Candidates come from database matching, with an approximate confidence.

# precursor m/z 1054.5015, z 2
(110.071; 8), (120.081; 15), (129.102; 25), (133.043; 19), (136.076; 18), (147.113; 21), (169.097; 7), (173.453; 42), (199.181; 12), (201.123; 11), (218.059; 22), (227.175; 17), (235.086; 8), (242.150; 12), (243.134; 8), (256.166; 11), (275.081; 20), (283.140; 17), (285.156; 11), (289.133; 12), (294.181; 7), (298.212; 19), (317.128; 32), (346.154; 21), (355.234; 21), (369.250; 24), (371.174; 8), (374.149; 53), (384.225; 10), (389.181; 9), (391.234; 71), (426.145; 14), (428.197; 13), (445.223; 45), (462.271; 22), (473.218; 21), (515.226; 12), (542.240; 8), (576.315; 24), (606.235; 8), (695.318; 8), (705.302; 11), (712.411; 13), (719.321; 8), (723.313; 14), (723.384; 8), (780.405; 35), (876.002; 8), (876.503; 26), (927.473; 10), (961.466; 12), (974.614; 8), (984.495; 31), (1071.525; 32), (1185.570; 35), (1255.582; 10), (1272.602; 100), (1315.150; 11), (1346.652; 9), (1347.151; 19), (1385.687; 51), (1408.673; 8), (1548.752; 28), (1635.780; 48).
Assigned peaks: y1 +K (147.113), y2 +F (294.181), y3 +P (391.234), y4 +A (462.271), y5 +N (576.315), y6 +F (723.384), y7 +G (780.405), y8 +F (927.473), y9 +G (984.495), y10 +S (1071.525), y11 +N (1185.570), y12 +S (1272.602), y13 +L (1385.687), y14 +Y (1548.752), y15 +S (1635.780), b3 +VGC[Carbamidomethyl] (317.128), b4 +G (374.149), b5 +V (473.218), b7 +SY (723.313), y12-NH3 (1255.582), b6-H2O (542.240), b7-H2O (705.302), a2 (129.102), a3 (289.133), a4 (346.154), a5 (445.223), a7 (695.318), int(AP) (169.097), int(LS) (201.123), int(GC[Carbamidomethyl]) (218.059), int(GC[Carbamidomethyl]G) (275.081), int(NAP) (283.140), imm. F (120.081), imm. C(cam) (133.043), imm. Y (136.076)
Candidate: VGC[Carbamidomethyl]GVSYLSNSGFGFNAPFK
Match confidence: almost certain
Other candidates: none
Modified residues: carbamidomethylation on C3 | Calculated mass: 2106.9833 Da | Intensity explained: 70% | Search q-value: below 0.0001 | Protein: Molybdopterin oxidoreductase (SMUL_2141, A0AA86AN15) | Organism: Sulfurospirillum multivorans | Precursor neutral mass: 2106.988 Da | Order not fixed by the main ion series: V1-C3

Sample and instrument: Species listed for the study: Sulfurospirillum multivorans and Sulfurospirillum cavolei NBRC 109482. The sample: material: cells; extract: crude extract, short SDS gel cleanup. Proteins were digested with trypsin. Which instrument and fragmentation? Orbitrap Fusion and HCD.